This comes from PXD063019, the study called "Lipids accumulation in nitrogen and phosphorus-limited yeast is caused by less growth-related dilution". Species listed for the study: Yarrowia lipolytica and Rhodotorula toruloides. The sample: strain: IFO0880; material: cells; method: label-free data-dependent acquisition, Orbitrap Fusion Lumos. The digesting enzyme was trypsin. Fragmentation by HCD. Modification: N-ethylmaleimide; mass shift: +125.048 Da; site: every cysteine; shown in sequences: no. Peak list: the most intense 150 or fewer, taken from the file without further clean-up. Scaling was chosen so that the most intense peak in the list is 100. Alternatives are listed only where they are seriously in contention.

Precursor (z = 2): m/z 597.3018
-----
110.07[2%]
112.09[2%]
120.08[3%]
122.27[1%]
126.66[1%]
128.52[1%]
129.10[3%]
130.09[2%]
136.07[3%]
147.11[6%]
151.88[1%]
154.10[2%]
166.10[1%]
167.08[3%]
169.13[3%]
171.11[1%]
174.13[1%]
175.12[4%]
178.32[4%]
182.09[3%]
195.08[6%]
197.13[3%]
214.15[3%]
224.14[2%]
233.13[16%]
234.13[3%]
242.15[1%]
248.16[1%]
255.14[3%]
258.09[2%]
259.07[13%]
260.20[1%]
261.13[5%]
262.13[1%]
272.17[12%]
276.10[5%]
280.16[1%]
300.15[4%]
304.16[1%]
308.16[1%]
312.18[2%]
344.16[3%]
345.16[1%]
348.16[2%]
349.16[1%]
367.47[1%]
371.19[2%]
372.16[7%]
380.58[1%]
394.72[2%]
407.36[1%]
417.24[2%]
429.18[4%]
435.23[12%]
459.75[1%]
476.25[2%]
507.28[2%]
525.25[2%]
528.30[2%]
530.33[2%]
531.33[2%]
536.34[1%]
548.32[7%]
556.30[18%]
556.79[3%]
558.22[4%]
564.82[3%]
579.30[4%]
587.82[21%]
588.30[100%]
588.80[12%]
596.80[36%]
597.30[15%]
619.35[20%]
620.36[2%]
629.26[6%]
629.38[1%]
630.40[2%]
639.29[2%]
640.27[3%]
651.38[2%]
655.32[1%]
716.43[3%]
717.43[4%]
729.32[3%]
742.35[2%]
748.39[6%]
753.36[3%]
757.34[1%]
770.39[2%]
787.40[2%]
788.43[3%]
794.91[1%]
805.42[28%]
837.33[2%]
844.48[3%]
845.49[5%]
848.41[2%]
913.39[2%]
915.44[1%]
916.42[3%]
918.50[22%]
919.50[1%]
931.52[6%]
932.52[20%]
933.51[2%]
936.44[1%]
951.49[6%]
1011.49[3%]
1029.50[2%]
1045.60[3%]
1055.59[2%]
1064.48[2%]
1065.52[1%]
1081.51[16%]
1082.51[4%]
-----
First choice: QM(+15.99)LGEALYPR (prob. 99%)
Share of listed intensity explained: 54%; Order taken from the database: none
Peak annotations: Imm-R-NH3 at 112.09, Imm-Y at 136.07, int. LG at 171.11, y1 at 175.12, int. M(+15.99)L-CO at 233.13, int. M(+15.99)L-CO isotope at 234.13, y2-NH3 at 255.14, b2-H2O at 258.09, b2-NH3 at 259.07, int. M(+15.99)L at 261.13, int. M(+15.99)L isotope at 262.13, y2 at 272.17, b2 at 276.10, int. LGE at 300.15, b3-NH3 at 372.16, b4-NH3 at 429.18, y3 at 435.23, y8^2+ at 459.75, y4 at 548.32, b5-NH3 at 558.22, p-H2O^2+ at 588.30, p-H2O^2+ isotope at 588.80, p^2+ at 597.30, y5 at 619.35, y5 isotope at 620.36, b6-NH3 at 629.26, b7-NH3 at 742.35, y6 at 748.39, y7-H2O at 787.40, y7 at 805.42, y8 at 918.50, y8 isotope at 919.50, y9 at 1065.52